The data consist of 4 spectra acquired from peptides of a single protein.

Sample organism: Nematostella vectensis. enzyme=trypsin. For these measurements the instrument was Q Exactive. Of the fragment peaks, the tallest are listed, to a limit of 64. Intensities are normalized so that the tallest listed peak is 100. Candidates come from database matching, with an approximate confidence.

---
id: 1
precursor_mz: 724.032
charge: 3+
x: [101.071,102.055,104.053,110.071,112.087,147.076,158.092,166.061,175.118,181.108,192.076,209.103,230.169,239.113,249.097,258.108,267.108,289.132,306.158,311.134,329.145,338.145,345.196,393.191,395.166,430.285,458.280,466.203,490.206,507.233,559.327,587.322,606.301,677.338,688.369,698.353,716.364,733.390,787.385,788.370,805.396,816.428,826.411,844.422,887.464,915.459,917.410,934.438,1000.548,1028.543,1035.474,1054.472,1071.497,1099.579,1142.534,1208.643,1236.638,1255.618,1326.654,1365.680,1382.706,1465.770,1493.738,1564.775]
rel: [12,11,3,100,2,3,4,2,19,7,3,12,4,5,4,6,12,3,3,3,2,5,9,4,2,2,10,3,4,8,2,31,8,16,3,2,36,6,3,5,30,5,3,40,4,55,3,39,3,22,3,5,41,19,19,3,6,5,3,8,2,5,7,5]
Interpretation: [TMT6plex]-DLEEQALAHEQAVNSMR (0.99)
Peak annotations: [(101.071, "immonium Q"), (102.055, "immonium E"), (104.053, "immonium M"), (110.071, "immonium H"), (112.087, "immonium R-NH3"), (158.092, "y(1)-NH3"), (175.118, "y(1)"), (181.108, "internal AH-CO"), (209.103, "internal AH"), (230.169, "intact tag"), (239.113, "internal HE-CO"), (249.097, "internal HE-H2O"), (258.108, "internal EQ"), (267.108, "internal HE"), (289.132, "y(2)-NH3"), (306.158, "y(2)"), (311.134, "internal EQA-H2O"), (329.145, "internal EQA"), (338.145, "internal AHE"), (345.196, "b(1)"), (393.191, "y(3)"), (395.166, "internal HEQ"), (430.285, "a(2)"), (458.280, "b(2)"), (466.203, "internal AHEQ"), (490.206, "y(4)-NH3"), (507.233, "y(4)"), (559.327, "a(3)"), (587.322, "b(3)"), (606.301, "y(5)"), (677.338, "y(6)"), (688.369, "a(4)"), (698.353, "b(4)-H2O"), (716.364, "b(4)"), (787.385, "y(7)-H2O"), (788.370, "y(7)-NH3"), (805.396, "y(7)"), (816.428, "a(5)"), (826.411, "b(5)-H2O"), (844.422, "b(5)"), (887.464, "a(6)"), (915.459, "b(6)"), (917.410, "y(8)-NH3"), (934.438, "y(8)"), (1000.548, "a(7)"), (1028.543, "b(7)"), (1054.472, "y(9)-NH3"), (1071.497, "y(9)"), (1099.579, "b(8)"), (1142.534, "y(10)"), (1208.643, "a(9)"), (1236.638, "b(9)"), (1255.618, "y(11)"), (1326.654, "y(12)"), (1365.680, "b(10)"), (1493.738, "b(11)"), (1564.775, "b(12)")]

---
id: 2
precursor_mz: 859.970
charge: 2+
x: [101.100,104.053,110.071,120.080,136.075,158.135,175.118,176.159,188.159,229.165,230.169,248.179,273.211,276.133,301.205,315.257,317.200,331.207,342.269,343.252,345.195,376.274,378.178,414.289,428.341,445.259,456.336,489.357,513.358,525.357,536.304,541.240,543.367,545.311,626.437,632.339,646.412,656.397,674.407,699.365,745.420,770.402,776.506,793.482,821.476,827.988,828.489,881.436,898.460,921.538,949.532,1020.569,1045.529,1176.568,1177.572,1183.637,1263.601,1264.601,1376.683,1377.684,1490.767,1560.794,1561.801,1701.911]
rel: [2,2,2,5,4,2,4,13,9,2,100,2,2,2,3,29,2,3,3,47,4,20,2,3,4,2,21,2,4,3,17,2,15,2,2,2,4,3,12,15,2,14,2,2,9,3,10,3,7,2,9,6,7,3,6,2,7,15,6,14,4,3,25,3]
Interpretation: [TMT6plex]-IISMFQAYC[Carbamidomethyl]K[TMT6plex] (0.99)
Peak annotations: [(104.053, "immonium M"), (120.080, "immonium F"), (136.075, "immonium Y"), (230.169, "intact tag"), (276.133, "internal FQ"), (315.257, "a(1)"), (343.252, "b(1)"), (376.274, "y(1)"), (428.341, "a(2)"), (456.336, "b(2)"), (525.357, "b(3)-H2O"), (536.304, "y(2)"), (543.367, "b(3)"), (646.412, "a(4)"), (656.397, "b(4)-H2O"), (674.407, "b(4)"), (699.365, "y(3)"), (770.402, "y(4)"), (793.482, "a(5)"), (821.476, "b(5)"), (881.436, "y(5)-NH3"), (898.460, "y(5)"), (921.538, "a(6)"), (949.532, "b(6)"), (1020.569, "b(7)"), (1045.529, "y(6)"), (1176.568, "y(7)"), (1183.637, "b(8)"), (1263.601, "y(8)"), (1376.683, "y(9)")]

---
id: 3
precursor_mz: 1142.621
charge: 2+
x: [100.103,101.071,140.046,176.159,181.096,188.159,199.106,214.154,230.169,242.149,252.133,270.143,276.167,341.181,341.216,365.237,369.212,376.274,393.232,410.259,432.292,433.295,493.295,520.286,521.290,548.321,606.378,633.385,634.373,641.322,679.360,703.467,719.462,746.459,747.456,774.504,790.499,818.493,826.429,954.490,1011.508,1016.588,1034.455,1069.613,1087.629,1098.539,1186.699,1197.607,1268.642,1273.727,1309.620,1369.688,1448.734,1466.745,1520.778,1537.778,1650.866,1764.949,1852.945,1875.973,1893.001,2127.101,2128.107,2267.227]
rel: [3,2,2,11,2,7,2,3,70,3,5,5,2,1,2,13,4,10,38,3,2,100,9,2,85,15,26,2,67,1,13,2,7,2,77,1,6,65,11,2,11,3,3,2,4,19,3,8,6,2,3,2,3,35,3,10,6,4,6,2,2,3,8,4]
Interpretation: [TMT6plex]-YQILAPTAVSGQFMDGK[TMT6plex] (0.99)
Peak annotations: [(101.071, "immonium Q"), (181.096, "internal PT-H2O"), (199.106, "internal PT"), (214.154, "internal QI-CO"), (230.169, "intact tag"), (242.149, "internal QI"), (252.133, "internal APT-H2O"), (270.143, "internal APT"), (341.181, "internal APTA"), (365.237, "a(1)"), (369.212, "internal PTAV"), (376.274, "y(1)"), (393.232, "b(1)"), (433.295, "y(2)"), (493.295, "a(2)"), (521.290, "b(2)"), (548.321, "y(3)"), (606.378, "a(3)"), (634.373, "b(3)"), (679.360, "y(4)"), (719.462, "a(4)"), (747.456, "b(4)"), (790.499, "a(5)"), (818.493, "b(5)"), (826.429, "y(5)"), (954.490, "y(6)"), (1011.508, "y(7)"), (1016.588, "b(7)"), (1069.613, "b(8)-H2O"), (1087.629, "b(8)"), (1098.539, "y(8)"), (1186.699, "b(9)"), (1197.607, "y(9)"), (1268.642, "y(10)"), (1273.727, "b(10)"), (1369.688, "y(11)"), (1448.734, "y(12)-H2O"), (1466.745, "y(12)"), (1537.778, "y(13)"), (1650.866, "y(14)")]

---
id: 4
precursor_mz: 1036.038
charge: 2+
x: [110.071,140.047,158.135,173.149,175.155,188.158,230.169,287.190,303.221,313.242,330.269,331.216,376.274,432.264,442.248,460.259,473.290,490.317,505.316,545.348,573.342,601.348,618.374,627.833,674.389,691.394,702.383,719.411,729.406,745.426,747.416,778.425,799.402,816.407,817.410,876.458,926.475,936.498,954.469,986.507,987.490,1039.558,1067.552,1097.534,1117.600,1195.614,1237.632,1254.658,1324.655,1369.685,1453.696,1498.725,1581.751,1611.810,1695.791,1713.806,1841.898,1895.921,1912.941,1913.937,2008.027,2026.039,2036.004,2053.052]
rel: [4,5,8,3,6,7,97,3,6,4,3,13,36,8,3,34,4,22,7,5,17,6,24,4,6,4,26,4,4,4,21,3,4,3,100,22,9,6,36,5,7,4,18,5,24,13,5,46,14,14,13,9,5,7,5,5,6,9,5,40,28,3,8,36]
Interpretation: [TMT6plex]-TELEDHLQEEQNK[TMT6plex] (0.99)
Peak annotations: [(110.071, "immonium H"), (230.169, "intact tag"), (303.221, "a(1)"), (331.216, "b(1)"), (376.274, "y(1)"), (432.264, "a(2)"), (442.248, "b(2)-H2O"), (460.259, "b(2)"), (473.290, "y(2)-NH3"), (490.317, "y(2)"), (545.348, "a(3)"), (573.342, "b(3)"), (601.348, "y(3)-NH3"), (618.374, "y(3)"), (627.833, "y(8)^2+"), (674.389, "a(4)"), (702.383, "b(4)"), (729.406, "y(4)-H2O"), (747.416, "y(4)"), (799.402, "b(5)-H2O"), (817.410, "b(5)"), (876.458, "y(5)"), (926.475, "a(6)"), (954.469, "b(6)"), (986.507, "y(6)-H2O"), (987.490, "y(6)-NH3"), (1039.558, "a(7)"), (1067.552, "b(7)"), (1117.600, "y(7)"), (1195.614, "b(8)"), (1237.632, "y(8)-NH3"), (1254.658, "y(8)"), (1324.655, "b(9)"), (1369.685, "y(9)"), (1453.696, "b(10)"), (1498.725, "y(10)"), (1581.751, "b(11)"), (1611.810, "y(11)"), (1695.791, "b(12)")]

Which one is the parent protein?
Myosin motor domain-containing protein (NEMVEDRAFT_v1g60683, A7RUF8).

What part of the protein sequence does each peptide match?
YQILAPTAVSGQFMDGK (5-21), IISMFQAYCK (66-75), TELEDHLQEEQNK (286-298), DLEEQALAHEQAVNSMR (459-475).

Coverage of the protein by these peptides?
57 of its 513 residues (11%).